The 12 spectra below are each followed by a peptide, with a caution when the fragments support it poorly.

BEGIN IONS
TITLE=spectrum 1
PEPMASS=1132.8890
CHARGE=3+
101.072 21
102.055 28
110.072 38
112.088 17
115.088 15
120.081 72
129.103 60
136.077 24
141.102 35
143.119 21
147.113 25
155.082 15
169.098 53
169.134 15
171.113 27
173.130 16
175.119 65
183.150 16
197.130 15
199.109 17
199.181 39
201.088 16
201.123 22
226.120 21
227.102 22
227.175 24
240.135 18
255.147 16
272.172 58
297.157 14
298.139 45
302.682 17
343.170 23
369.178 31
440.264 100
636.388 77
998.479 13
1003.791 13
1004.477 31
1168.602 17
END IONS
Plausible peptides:
1. GIITDDAFDSITSLLPAEASLSSTS[+79.9663]STPVPAPR (0.15)
2. GIITDDAFDSITSLLPAEASLSSTSST[+79.9663]PVPAPR (0.15)
3. GIITDDAFDSITSLLPAEASLSSTSS[+79.9663]TPVPAPR (0.15)
4. GIITDDAFDSITSLLPAEASLSST[+79.9663]SSTPVPAPR (0.05)
Same sequence; the site is what is uncertain.
Annotated peaks (first sequence):
* 440.26 = y4
* 636.39 = y6
* 120.08 = immonium F
* 175.12 = y1
* 272.17 = y2
* 298.14 = int PAE
* 369.18 = int PAEA
* 102.06 = immonium E
* 171.11 = b2
* 143.12 = a2
* 112.09 = immonium R-NH3
* 1168.60 = y12-H3PO4
* 255.15 = y2-NH3

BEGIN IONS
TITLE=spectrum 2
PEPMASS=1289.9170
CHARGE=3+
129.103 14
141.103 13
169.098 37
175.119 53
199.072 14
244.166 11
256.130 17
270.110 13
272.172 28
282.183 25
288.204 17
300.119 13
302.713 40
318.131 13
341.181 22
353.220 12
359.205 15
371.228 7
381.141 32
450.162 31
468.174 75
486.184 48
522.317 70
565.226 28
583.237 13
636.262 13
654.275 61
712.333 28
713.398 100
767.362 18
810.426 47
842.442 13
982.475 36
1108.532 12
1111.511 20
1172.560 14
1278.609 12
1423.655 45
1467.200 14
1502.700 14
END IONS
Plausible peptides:
1. [-17.0265]-QGTESPALATSSTPDKPAS[+79.9663]LAAGNEPSQEGDSSNPHIR (0.85)
Precursor mass error: +1.5 ppm | Backbone bonds with an ion: 12 of 37 | Species: Neurospora crassa
Annotated peaks:
* 468.17 = b5-H2O
* 522.32 = y4
* 654.28 = b7
* 175.12 = y1
* 486.18 = b5
* 810.43 = y7
* 1423.66 = y13
* 169.10 = int PA
* 982.48 = y9
* 381.14 = b4-H2O
* 565.23 = b6-H2O
* 712.33 = y13^2
* 282.18 = int PAL
* 341.18 = int PDK
* 1111.51 = y10
* 767.36 = b8
* 256.13 = int SPA
* 288.20 = y2
* 1172.56 = y23-H3PO4^2
* 583.24 = b6
* 141.10 = int PA-CO
* 636.26 = b7-H2O
* 300.12 = int TES-H2O
* 270.11 = b3
* 318.13 = int TES
* 1108.53 = y22-H3PO4^2
* 353.22 = int PALA
* 1278.61 = y25-H3PO4^2

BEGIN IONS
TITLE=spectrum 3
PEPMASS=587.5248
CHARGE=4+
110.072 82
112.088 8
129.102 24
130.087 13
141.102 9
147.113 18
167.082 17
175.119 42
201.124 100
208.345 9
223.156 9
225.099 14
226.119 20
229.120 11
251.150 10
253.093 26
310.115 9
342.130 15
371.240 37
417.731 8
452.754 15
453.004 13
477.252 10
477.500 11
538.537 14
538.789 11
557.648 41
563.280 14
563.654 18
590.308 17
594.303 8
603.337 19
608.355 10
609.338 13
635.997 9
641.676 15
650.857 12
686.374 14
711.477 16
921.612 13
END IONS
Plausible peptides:
1. DIDHGMISVRPPS[+79.9663]RPAS[+79.9663]PVR (0.80)
2. DIDHGMIS[+79.9663]VRPPSRPAS[+79.9663]PVR (0.10)
Same sequence; the site is what is uncertain.
Species: Neurospora crassa
Annotated peaks (first sequence):
* 201.12 = a2
* 110.07 = immonium H
* 175.12 = y1
* 371.24 = y3
* 563.28 = y10-H3PO4^2
* 229.12 = b2
* 608.36 = y6-H3PO4
* 310.12 = int DHG
* 112.09 = immonium R-NH3

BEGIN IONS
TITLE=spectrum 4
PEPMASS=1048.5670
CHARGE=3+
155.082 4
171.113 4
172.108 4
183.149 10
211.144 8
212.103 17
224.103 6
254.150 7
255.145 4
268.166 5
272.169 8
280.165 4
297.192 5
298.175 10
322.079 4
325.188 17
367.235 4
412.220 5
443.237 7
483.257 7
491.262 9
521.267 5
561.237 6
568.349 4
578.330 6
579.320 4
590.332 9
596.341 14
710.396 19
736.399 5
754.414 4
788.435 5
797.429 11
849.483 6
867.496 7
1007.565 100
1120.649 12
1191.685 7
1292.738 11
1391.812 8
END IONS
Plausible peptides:
1. VATPNISALPLSPGS[+79.9663]PGIVTAIPLSPAVGNPR (0.45)
2. VATPNISALPLS[+79.9663]PGSPGIVTAIPLSPAVGNPR (0.40)
Same sequence; the site is what is uncertain.
Species: Neurospora crassa
Annotated peaks (first sequence):
* 1007.57 = y10
* 710.40 = y7
* 212.10 = int PN
* 325.19 = int PNI
* 596.34 = b6
* 1120.65 = y11
* 1292.74 = y13
* 797.43 = y8
* 183.15 = int LP-CO
* 298.18 = int PLS
* 211.14 = int LP
* 1391.81 = y14
* 272.17 = y2
* 1191.69 = y12
* 254.15 = b3-H2O
* 483.26 = b5
* 867.50 = b9
* 443.24 = y4
* 849.48 = b9-H2O
* 578.33 = b6-H2O
* 412.22 = int PNIS
* 736.40 = b8-H2O
* 268.17 = int PGI
* 579.32 = b6-NH3
* 367.24 = int PGIV
* 322.08 = int PGS[+79.9663]
* 171.11 = b2
* 754.41 = b8
* 155.08 = int PG
* 255.15 = y2-NH3
* 280.17 = int PLS-H2O
* 568.35 = a6

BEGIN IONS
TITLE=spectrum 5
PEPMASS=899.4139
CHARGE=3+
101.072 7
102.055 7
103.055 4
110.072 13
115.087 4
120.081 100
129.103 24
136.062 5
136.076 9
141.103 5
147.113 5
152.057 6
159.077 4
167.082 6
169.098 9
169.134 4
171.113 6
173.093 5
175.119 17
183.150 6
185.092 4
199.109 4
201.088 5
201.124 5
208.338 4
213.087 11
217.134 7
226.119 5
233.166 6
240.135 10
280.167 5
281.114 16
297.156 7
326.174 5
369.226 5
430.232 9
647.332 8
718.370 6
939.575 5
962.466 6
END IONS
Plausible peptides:
1. S[+79.9663]VPSEPST[+79.9663]PVAASNPAAAAIAGVMANR (0.15)
2. S[+79.9663]VPSEPSTPVAAS[+79.9663]NPAAAAIAGVMANR (0.10)
3. S[+79.9663]VPS[+79.9663]EPSTPVAASNPAAAAIAGVMANR (0.05)
4. S[+79.9663]VPSEPS[+79.9663]TPVAASNPAAAAIAGVMANR (0.05)
Same sequence; the site is what is uncertain.
Annotated peaks (first sequence):
* 175.12 = y1
* 169.10 = b2-H3PO4
* 647.33 = y6
* 102.06 = immonium E
* 718.37 = y7

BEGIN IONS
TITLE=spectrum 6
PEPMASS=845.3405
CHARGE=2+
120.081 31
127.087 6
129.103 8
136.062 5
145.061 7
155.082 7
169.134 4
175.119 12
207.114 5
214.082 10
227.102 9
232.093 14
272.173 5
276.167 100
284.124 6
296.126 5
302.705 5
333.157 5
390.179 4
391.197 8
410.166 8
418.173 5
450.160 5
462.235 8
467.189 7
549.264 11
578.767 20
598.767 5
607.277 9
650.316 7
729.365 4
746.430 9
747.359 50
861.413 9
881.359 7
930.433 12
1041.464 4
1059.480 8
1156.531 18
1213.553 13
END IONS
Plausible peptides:
1. SGSFGPES[+79.9663]NPTSADTR (0.99)
Precursor mass error: -0.9 ppm | Backbone bonds with an ion: 10 of 15 | Species: Neurospora crassa
Annotated peaks:
* 276.17 = y2
* 747.36 = y7
* 120.08 = immonium F
* 578.77 = y11-H3PO4^2
* 1156.53 = y11-H3PO4
* 232.09 = b3
* 1213.55 = y12-H3PO4
* 930.43 = y9-H3PO4
* 175.12 = y1
* 549.26 = y5
* 214.08 = b3-H2O
* 607.28 = y12-H3PO4^2
* 861.41 = y8
* 227.10 = int PE
* 391.20 = y3
* 1059.48 = y10-H3PO4
* 462.24 = y4
* 145.06 = b2
* 155.08 = int GP
* 650.32 = y6
* 284.12 = int GPE
* 127.09 = int GP-CO
* 418.17 = b5-H2O
* 729.37 = y7-H2O

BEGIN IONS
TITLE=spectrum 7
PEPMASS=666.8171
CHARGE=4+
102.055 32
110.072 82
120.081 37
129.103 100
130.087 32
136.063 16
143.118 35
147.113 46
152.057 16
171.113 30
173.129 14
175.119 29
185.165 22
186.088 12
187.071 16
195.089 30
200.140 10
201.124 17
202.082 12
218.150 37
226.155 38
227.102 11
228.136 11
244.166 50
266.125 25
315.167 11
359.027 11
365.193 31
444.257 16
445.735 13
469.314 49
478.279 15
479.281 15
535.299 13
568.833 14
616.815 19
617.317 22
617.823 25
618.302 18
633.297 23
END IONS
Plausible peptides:
1. VANSIVSKEPADM[+15.9949]ST[+79.9663]PELDDPKPK (0.25)
2. VANS[+79.9663]IVSKEPADM[+15.9949]STPELDDPKPK (0.15)
3. VANSIVSKEPADM[+15.9949]S[+79.9663]TPELDDPKPK (0.10)
4. VANSIVS[+79.9663]KEPADM[+15.9949]STPELDDPKPK (0.10)
Same sequence; the site is what is uncertain.
Annotated peaks (first sequence):
* 129.10 = y1-H2O
* 244.17 = y2
* 469.31 = y4
* 147.11 = y1
* 226.16 = y2-H2O
* 143.12 = a2
* 102.06 = immonium E
* 130.09 = y1-NH3
* 171.11 = b2
* 315.17 = int NSI

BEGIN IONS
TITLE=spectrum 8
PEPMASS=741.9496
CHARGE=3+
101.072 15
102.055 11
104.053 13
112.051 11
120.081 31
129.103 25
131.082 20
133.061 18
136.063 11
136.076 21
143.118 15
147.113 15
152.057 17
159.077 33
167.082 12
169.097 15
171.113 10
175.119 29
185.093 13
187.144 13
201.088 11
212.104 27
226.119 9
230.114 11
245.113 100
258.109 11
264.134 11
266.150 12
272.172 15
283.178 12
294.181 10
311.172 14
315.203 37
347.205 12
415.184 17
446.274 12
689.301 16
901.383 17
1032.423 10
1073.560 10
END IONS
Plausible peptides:
1. SAASQEDNSGFMT[+79.9663]EY[+79.9663]VATR (0.90)
Precursor mass error: +1.8 ppm | Backbone bonds with an ion: 6 of 18 | Species: Neurospora crassa
Annotated peaks:
* 159.08 = b2
* 120.08 = immonium F
* 175.12 = y1
* 212.10 = b3-H2O
* 136.08 = immonium Y
* 131.08 = a2
* 901.38 = y7-H3PO4
* 689.30 = y5
* 101.07 = immonium Q
* 104.05 = immonium M
* 446.27 = y4
* 347.21 = y3
* 102.06 = immonium E
* 230.11 = b3
* 1032.42 = y8-H3PO4

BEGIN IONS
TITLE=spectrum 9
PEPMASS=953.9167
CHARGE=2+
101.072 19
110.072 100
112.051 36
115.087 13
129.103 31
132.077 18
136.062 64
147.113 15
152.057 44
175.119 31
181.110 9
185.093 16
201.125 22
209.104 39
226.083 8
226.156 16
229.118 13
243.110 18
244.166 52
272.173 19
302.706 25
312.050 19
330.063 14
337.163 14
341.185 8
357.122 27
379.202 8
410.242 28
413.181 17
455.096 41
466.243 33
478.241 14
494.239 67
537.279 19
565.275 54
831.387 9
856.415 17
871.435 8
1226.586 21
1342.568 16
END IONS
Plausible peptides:
1. DIQHAPGSNPSSGFST[+79.9663]PK (0.40)
2. DIQHAPGS[+79.9663]NPSSGFSTPK (0.15)
3. DIQHAPGSNPSSGFS[+79.9663]TPK (0.10)
4. DIQHAPGSNPS[+79.9663]SGFSTPK (0.10)
Same sequence; the site is what is uncertain.
Annotated peaks (first sequence):
* 110.07 = immonium H
* 494.24 = b4
* 565.28 = b5
* 244.17 = y2
* 466.24 = a4
* 129.10 = y1-H2O
* 201.13 = a2
* 101.07 = immonium Q
* 537.28 = a5
* 1342.57 = y13
* 226.16 = y2-H2O
* 147.11 = y1
* 337.16 = int QHA
* 229.12 = b2

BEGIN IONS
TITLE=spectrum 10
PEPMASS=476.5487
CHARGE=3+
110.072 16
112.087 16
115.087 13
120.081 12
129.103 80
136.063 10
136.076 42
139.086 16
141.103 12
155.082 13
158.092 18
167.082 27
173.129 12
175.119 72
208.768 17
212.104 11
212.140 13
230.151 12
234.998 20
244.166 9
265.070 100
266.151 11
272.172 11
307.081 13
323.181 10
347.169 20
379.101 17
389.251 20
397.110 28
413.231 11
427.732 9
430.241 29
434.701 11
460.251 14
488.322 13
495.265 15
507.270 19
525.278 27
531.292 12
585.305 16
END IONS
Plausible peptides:
1. HASPTAT[+79.9663]PPESPR (0.55)
2. HAS[+79.9663]PTATPPESPR (0.25)
3. HASPT[+79.9663]ATPPESPR (0.05)
Same sequence; the site is what is uncertain.
Species: Neurospora crassa
Annotated peaks (first sequence):
* 175.12 = y1
* 158.09 = y1-NH3
* 585.31 = y5
* 110.07 = immonium H
* 112.09 = immonium R-NH3
* 272.17 = y2

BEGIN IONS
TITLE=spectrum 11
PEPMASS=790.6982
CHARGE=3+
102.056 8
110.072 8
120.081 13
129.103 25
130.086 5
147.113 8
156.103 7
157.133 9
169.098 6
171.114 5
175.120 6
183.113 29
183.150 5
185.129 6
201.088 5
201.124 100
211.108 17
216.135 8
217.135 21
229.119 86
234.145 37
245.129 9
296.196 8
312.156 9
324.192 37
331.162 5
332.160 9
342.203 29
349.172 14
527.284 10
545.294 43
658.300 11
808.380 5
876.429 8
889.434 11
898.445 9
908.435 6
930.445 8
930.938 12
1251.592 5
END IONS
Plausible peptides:
1. EVLAPFSM[+15.9949]SHTNGRTT[+79.9663]PVDSK (0.45)
2. EVLAPFSM[+15.9949]S[+79.9663]HTNGRTTPVDSK (0.10)
3. EVLAPFSM[+15.9949]SHTNGRT[+79.9663]TPVDSK (0.10)
4. EVLAPFS[+79.9663]M[+15.9949]SHTNGRTTPVDSK (0.10)
Same sequence; the site is what is uncertain.
Annotated peaks (first sequence):
* 201.12 = a2
* 229.12 = b2
* 545.29 = y5
* 324.19 = b3-H2O
* 234.15 = y2
* 342.20 = b3
* 129.10 = y1-H2O
* 217.14 = int PF-CO
* 211.11 = b2-H2O
* 349.17 = y3
* 120.08 = immonium F
* 527.28 = y5-H2O
* 312.16 = int PVD
* 157.13 = int LA-CO
* 332.16 = int PFS
* 245.13 = int PF
* 147.11 = y1
* 110.07 = immonium H
* 216.14 = y2-H2O
* 930.45 = y17-H3PO4^2
* 102.06 = a1
* 169.10 = int AP
* 185.13 = int LA
* 808.38 = y15-H3PO4^2
* 331.16 = y3-H2O
* 130.09 = y1-NH3

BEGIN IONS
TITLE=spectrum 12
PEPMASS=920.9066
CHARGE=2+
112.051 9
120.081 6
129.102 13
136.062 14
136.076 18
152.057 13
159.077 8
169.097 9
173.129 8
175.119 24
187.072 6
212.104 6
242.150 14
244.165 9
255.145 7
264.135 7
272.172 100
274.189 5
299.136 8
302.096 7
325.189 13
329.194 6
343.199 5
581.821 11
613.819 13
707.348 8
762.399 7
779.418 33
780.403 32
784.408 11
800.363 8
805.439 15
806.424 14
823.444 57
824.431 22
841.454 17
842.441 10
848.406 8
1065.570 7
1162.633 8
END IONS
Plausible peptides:
1. SMTNT[+79.9663]PPALGAGGM[+15.9949]VNAR (0.35)
2. S[+79.9663]MTNTPPALGAGGM[+15.9949]VNAR (0.20)
Same sequence; the site is what is uncertain.
Annotated peaks (first sequence):
* 175.12 = y1
* 613.82 = y13^2
* 784.41 = y9-CH4SO
* 581.82 = y13-CH4SO^2
* 848.41 = y9
* 1162.63 = y13-CH4SO

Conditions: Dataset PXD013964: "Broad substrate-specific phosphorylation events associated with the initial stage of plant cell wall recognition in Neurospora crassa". Sample origin: Neurospora crassa. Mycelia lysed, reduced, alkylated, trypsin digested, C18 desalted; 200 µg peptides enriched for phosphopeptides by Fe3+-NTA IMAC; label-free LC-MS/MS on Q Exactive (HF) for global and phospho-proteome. Protease for the digest: trypsin.